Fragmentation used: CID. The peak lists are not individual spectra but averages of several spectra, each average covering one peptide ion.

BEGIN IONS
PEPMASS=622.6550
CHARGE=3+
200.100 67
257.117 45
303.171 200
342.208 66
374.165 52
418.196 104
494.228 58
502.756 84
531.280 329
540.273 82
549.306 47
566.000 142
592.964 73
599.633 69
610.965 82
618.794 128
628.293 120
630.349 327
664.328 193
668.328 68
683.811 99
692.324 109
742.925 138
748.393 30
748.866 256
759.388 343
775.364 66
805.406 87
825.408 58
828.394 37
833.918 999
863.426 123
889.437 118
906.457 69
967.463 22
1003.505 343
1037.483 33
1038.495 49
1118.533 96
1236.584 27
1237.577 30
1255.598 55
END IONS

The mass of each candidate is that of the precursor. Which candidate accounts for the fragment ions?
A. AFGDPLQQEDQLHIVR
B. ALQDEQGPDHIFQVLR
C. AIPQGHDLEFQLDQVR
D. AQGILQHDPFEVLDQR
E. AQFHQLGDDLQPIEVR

The answer is D, AQGILQHDPFEVLDQR. Counting the matched b and y ions gives 0 for A, 0 for B, 3 for C, 21 for D and 2 for E.

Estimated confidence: confident, 99%
Peaks accounted for: b2 200.100, b3 257.117, y2 303.171, int PFE 374.165, y3 418.196, int LQHD 494.228, y4 531.280, b11^2 618.794, y10^2 628.293, y5 630.349, b12^2 668.328, y11-NH3^2 683.811, y11^2 692.324, b7 748.393, y12^2 748.866, y6 759.388, y13^2 805.406, y14-NH3^2 825.408, y14^2 833.918, b8 863.426, y7-NH3 889.437, y7 906.457, y8 1003.505, y9 1118.533, b11 1236.584, y10-H2O 1237.577, y10 1255.598